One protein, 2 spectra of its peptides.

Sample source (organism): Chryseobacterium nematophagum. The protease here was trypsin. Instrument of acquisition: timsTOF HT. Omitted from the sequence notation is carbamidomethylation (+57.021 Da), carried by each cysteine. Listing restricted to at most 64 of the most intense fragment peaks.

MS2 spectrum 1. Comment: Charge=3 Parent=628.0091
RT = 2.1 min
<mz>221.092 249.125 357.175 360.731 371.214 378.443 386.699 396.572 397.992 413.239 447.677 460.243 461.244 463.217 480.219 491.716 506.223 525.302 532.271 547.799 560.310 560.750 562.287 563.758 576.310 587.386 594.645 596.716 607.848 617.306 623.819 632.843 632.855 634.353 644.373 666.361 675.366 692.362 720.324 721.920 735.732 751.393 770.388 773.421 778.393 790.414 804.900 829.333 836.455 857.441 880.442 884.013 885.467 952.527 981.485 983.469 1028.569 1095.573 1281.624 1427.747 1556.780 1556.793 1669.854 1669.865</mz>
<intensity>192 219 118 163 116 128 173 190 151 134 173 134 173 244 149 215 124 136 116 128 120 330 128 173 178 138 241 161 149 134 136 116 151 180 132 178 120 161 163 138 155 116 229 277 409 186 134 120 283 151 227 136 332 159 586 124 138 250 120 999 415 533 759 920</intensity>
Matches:
- IVIEYGIITEEKFAEK, probability 99%
Fragment ions: 751.393 = y6; 880.442 = y7; 981.485 = y8; 547.799 = y9++; 632.843 = y11++; 1427.747 = y12; 1556.780 = y13; 1669.865 = y14; 675.366 = b6; 770.388 = y13-NH3++; 463.217 = int(IEYG)

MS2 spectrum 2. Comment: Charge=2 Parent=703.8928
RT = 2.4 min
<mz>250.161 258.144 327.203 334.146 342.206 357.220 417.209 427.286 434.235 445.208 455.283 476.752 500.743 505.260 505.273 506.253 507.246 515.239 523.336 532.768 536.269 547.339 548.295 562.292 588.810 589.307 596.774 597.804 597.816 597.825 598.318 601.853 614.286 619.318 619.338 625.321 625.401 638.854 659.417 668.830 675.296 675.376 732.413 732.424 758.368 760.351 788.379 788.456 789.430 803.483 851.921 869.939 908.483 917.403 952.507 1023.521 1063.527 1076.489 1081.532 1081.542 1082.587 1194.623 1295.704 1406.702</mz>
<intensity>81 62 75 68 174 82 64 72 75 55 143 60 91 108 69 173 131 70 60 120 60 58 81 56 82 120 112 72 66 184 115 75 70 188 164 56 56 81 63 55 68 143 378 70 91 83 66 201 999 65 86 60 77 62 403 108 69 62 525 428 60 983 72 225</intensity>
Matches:
- IVIEYGIITEEK, probability 99%
Fragment ions: 506.253 = y4; 619.338 = y5; 732.413 = y6; 789.430 = y7; 952.507 = y8; 476.752 = y8++; 1081.542 = y9; 1194.623 = y10; 597.816 = y10++; 455.283 = b4; 675.376 = b6; 788.456 = b7; 258.144 = y2-H2O; 1063.527 = y9-H2O; 532.768 = y9-NH3++; 588.810 = y10-H2O++; 589.307 = y10-NH3++

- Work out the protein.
  Chaperone protein HtpG (htpG, A0A3M7TIL3).

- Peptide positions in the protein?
  IVIEYGIITEEK (383-394), IVIEYGIITEEKFAEK (383-398).

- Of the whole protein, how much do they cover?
  The protein has 630 residues and they cover 16 of them (3%).